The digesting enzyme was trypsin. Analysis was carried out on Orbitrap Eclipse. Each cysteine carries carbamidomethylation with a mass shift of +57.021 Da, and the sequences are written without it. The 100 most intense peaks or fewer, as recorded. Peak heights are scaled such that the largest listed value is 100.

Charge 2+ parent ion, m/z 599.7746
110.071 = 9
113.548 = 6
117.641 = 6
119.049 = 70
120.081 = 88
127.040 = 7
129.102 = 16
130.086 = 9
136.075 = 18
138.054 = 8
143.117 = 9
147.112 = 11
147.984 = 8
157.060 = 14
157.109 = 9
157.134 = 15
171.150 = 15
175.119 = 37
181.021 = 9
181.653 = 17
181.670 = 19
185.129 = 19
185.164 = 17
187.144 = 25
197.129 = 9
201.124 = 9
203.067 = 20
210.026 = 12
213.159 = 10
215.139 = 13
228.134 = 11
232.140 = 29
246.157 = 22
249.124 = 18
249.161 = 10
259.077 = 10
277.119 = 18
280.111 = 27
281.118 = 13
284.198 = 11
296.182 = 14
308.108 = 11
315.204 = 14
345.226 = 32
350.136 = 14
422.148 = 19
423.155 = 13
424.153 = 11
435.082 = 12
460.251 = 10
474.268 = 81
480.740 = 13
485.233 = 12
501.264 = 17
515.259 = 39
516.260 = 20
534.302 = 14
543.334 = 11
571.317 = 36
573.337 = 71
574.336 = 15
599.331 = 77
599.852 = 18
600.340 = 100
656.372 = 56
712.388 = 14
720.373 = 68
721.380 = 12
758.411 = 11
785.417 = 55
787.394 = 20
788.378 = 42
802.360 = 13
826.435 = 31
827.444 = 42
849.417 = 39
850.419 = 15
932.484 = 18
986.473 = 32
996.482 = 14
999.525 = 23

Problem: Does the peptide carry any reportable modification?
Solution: Yes, this peptide carries oxidation on M5.

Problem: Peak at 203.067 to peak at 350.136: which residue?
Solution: A difference of 147.069 is observed; it matches phenylalanine (F), residue mass 147.068.

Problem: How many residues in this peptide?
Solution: The peptide has 10 residues.

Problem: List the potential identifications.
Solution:
* SDFEM[Oxidation]VEVAR, probability 0.99

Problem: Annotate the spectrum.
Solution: 120.081 = Imm-F, 157.109 = y1-H2O+, 175.119 = y1+, 203.067 = b2+, 246.157 = y2+, 345.226 = y3+, 350.136 = b3+, 424.153 = int(FEM[Oxidation]), 474.268 = y4+, 573.337 = y5+, 574.336 = y5+ isotope, 656.372 = y6-CH4SO+, 720.373 = y6+, 721.380 = y6+ isotope, 785.417 = y7-CH4SO+, 849.417 = y7+, 850.419 = y7+ isotope, 932.484 = y8-CH4SO+, 996.482 = y8+

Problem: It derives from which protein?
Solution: Rubredoxin (rubB, I6YFL7), residues 50 to 59.

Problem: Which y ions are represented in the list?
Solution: y1, y2, y3, y4, y5, y6, y7 and y8.